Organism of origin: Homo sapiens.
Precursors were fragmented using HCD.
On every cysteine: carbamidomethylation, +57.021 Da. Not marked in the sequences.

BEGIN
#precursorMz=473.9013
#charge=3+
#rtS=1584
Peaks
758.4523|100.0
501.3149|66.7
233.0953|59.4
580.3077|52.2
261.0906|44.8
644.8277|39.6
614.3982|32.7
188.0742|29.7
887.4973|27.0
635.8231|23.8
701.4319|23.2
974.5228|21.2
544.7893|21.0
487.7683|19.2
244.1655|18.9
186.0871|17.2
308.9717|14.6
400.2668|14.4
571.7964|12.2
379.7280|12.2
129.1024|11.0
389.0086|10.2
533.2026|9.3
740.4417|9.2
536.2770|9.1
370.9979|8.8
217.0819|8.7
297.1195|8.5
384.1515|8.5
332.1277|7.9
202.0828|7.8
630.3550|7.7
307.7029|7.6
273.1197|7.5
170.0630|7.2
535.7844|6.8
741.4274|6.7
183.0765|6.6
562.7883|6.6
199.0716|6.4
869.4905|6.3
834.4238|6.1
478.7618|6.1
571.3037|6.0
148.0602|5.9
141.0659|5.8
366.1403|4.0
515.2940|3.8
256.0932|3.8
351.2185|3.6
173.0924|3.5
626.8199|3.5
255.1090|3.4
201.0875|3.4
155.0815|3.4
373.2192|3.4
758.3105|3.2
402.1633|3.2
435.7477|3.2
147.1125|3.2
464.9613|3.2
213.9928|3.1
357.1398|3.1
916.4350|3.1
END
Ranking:
1. MEANSEGSLTRPK	99%
PTMs: none
Chemical formula: C57H98N18O22S
Calculated monoisotopic mass: 1418.6824 Da
Organism: Homo sapiens
Stretches of unproven order: none
Peaks accounted for:
129.1024  y_1-H2O
147.1125  y_1
173.0924  internal EA-CO
183.0765  internal EA-H2O
186.0871  internal AN
199.0716  internal SE-H2O
201.0875  internal EA
202.0828  internal NS
217.0819  internal SE
233.0953  a_2
244.1655  y_2
255.1090  internal ANS-H2O
261.0906  b_2
273.1197  internal ANS
307.7029  y_5 2+
332.1277  b_3
351.2185  y_6 2+
379.7280  y_7 2+
400.2668  y_3
402.1633  internal EANS
478.7618  y_9-H2O 2+
487.7683  y_9 2+
501.3149  y_4
533.2026  b_5
535.7844  y_10-H2O 2+
536.2770  y_10-NH3 2+
544.7893  y_10 2+
571.3037  y_11-H2O 2+
571.7964  y_11-NH3 2+
580.3077  y_11 2+
614.3982  y_5
635.8231  y_12-H2O 2+
644.8277  y_12 2+
701.4319  y_6
740.4417  y_7-H2O
741.4274  y_7-NH3
758.4523  y_7
869.4905  y_8-H2O
887.4973  y_8
974.5228  y_9